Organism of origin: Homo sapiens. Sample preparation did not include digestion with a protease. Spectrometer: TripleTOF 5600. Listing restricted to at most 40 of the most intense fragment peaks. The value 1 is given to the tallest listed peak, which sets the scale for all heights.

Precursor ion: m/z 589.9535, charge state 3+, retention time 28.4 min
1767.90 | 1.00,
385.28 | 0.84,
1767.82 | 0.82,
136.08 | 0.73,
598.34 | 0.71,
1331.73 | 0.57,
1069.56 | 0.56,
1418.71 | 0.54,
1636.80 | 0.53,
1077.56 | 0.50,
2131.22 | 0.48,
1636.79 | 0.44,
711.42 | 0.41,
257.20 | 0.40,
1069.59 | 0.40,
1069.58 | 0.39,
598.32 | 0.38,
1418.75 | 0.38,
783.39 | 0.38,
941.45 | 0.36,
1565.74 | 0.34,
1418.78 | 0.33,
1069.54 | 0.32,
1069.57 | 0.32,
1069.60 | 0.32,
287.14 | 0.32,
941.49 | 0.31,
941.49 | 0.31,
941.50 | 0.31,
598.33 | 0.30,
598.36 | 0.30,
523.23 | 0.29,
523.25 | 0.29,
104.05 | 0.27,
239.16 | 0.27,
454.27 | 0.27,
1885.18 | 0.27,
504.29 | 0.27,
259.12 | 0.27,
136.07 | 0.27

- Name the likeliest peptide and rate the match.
  MAM(ox)SYVKDDIFRIY
ID confidence: 90%
Alternatives: M(ox)AMSYVKDDIFRIY, 10%
The peaks do not settle the modification site.

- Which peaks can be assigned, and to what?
  - 104.05: a1
- 136.07: immonium Y
- 598.33: y4
- 711.42: y5
- 783.39: y12++
- 941.49: y7
- 1069.57: y8
- 1331.73: y10
- 1418.75: y11
- 1565.74: y12
- 1636.80: y13

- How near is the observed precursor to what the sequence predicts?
  Calc. m/z 589.9530, error +0.9 ppm.

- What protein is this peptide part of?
  Sequestosome-1 (SQSTM1, Q13501), residues 85 to 98.

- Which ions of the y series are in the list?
  y4, y5, y7, y8, y10, y11, y12 and y13.